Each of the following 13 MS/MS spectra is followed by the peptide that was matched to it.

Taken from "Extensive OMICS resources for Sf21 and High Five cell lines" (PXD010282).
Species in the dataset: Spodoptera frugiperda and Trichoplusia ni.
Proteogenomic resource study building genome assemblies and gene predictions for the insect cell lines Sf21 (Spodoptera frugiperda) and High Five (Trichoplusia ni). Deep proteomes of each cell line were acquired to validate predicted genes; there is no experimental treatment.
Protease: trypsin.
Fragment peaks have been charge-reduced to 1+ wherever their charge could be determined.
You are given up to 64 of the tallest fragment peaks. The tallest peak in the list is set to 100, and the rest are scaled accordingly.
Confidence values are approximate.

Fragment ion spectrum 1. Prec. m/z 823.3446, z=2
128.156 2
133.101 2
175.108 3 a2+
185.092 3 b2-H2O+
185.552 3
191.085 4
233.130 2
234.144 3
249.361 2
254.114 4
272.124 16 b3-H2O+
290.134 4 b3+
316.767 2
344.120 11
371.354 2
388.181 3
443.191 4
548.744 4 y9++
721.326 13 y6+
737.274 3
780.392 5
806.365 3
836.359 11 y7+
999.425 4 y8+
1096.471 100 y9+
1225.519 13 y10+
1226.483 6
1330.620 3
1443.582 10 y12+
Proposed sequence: TTSMEPYDSEQMAR
Confidence in the match: firm, 99%

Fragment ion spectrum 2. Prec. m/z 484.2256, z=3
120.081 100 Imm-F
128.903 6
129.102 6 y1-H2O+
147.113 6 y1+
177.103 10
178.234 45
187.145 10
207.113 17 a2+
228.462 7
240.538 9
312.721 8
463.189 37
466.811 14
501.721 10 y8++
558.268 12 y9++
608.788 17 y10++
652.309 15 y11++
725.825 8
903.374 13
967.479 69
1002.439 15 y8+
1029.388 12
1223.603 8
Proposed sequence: FSTIEEHGC[Carbamidomethyl]DKK
Confidence in the match: good, 90%

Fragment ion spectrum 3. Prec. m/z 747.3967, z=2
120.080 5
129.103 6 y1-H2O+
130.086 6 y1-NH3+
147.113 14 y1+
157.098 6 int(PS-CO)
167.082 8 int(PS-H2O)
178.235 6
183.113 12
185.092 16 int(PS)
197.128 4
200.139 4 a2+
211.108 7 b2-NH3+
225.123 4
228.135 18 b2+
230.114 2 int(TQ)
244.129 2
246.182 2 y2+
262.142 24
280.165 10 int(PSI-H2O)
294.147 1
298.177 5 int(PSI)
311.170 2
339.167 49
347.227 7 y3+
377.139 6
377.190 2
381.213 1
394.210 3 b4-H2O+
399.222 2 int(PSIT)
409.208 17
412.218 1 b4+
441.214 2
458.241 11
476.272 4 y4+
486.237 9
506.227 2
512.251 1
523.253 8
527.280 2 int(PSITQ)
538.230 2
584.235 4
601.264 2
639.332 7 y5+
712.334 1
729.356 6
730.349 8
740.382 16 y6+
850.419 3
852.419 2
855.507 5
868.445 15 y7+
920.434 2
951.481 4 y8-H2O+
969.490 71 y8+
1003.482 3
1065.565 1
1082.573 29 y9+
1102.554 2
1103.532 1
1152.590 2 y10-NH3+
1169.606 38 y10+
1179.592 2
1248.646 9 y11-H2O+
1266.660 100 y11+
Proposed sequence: LNPSITQTYETVK
Confidence in the match: firm, 99%

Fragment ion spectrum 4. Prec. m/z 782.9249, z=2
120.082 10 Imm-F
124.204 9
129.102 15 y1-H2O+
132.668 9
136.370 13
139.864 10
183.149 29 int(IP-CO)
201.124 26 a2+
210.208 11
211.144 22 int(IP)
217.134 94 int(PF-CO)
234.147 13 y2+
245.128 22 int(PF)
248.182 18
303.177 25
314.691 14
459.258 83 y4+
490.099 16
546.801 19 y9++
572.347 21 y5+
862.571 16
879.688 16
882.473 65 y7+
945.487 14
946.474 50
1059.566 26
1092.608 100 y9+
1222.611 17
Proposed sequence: DIPFPIFYLPQSK
Confidence in the match: good, 90%

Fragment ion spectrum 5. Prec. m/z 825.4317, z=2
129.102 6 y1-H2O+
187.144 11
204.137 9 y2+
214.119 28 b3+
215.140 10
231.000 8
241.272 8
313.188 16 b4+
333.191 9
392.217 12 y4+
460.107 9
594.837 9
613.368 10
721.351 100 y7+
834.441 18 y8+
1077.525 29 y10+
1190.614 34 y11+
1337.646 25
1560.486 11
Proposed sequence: GGVVFLDQLPMTSTGK
Confidence in the match: firm, 99%

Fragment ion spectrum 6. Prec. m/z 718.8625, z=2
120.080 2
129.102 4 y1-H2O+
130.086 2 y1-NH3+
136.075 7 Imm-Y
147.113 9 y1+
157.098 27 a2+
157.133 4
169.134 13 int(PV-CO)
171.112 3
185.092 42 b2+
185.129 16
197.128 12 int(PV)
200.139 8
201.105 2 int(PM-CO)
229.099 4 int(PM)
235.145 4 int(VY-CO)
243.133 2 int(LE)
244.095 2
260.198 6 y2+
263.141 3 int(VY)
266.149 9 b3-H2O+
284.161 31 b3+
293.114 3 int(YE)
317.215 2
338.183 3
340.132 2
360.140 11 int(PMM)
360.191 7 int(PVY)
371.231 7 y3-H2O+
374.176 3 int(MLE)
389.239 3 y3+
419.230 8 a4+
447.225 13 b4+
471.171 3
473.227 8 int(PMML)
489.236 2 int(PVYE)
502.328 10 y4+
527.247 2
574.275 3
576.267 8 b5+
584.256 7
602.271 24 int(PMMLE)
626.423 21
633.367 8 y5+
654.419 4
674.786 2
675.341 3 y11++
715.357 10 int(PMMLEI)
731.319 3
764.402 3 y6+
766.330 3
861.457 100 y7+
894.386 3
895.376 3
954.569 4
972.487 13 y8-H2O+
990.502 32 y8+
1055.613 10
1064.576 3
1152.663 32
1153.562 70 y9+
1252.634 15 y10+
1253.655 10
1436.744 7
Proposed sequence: SPVYEPMMLEIK
Confidence in the match: firm, 99%

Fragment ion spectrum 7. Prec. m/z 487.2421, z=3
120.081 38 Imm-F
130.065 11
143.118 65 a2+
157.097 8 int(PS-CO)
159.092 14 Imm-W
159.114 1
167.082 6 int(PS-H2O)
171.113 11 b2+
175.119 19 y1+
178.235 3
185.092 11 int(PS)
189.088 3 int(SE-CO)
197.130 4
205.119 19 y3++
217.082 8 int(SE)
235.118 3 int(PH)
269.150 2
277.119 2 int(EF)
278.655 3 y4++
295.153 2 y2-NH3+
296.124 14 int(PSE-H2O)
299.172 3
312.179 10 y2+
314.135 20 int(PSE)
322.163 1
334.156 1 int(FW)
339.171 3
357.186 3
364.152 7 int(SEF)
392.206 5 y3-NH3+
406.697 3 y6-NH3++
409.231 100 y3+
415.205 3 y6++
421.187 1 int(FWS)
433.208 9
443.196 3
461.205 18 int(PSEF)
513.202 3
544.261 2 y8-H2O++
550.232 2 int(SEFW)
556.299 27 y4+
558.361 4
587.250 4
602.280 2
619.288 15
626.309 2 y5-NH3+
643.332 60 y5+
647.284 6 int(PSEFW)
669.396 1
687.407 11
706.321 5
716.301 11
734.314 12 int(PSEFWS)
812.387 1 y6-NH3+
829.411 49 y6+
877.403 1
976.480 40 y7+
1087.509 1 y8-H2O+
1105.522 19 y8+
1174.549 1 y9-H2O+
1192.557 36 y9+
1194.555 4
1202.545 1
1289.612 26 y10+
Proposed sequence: GLPSEFWSFPHR
Confidence in the match: firm, 99%

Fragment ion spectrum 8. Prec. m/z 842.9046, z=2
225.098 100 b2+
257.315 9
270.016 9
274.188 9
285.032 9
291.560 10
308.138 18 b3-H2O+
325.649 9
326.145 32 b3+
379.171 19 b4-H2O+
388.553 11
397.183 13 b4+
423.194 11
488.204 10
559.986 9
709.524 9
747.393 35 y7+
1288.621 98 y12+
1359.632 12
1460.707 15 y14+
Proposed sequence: SHTAPSIDEPTSSDIK
Confidence in the match: good, 90%

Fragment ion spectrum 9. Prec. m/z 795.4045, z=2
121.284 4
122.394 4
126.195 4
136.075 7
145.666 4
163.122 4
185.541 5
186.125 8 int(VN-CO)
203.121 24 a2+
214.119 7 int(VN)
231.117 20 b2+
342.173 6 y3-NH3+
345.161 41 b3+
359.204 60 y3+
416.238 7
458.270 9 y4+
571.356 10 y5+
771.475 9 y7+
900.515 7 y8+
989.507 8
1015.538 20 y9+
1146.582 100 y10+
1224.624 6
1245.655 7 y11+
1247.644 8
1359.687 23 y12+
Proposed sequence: MVNVMDETVLVPSR
Confidence in the match: firm, 99%

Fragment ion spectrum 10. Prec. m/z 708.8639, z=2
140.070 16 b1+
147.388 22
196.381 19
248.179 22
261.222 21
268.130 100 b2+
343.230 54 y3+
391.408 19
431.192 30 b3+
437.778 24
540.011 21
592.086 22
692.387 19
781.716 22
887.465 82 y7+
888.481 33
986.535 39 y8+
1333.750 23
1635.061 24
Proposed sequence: [Acetyl]-PQYVFSYFPVK
Confidence in the match: firm, 99%

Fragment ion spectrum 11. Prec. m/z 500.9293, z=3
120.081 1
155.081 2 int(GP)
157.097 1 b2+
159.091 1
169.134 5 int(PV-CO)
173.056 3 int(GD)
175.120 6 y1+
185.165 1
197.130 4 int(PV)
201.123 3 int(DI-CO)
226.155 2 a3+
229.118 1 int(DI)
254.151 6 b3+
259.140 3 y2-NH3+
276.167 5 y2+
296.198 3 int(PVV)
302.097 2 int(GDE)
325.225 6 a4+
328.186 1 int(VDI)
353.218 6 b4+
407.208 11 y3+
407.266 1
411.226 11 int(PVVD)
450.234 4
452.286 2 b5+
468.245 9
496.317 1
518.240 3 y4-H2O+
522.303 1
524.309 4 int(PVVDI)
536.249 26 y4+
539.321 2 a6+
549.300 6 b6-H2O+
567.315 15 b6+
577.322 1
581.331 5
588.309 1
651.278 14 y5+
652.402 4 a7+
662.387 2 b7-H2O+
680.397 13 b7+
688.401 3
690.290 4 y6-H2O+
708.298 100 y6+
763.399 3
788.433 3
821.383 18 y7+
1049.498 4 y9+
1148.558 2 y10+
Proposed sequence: VGPVVDILGDEMTR
Confidence in the match: firm, 99%

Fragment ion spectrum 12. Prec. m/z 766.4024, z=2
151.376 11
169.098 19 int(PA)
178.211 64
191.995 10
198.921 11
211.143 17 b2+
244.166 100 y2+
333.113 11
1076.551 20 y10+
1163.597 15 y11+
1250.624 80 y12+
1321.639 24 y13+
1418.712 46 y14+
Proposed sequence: LPASSNTNTTTSLPK
Confidence in the match: good, 90%

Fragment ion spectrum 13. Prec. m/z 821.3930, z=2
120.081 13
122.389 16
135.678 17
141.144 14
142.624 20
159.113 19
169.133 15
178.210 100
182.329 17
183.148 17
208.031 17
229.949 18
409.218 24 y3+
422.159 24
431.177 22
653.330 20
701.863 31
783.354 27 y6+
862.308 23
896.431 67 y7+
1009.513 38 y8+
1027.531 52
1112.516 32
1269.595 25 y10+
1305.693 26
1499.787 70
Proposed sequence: LMQEMILVC[Carbamidomethyl]DAYR
Confidence in the match: good, 90%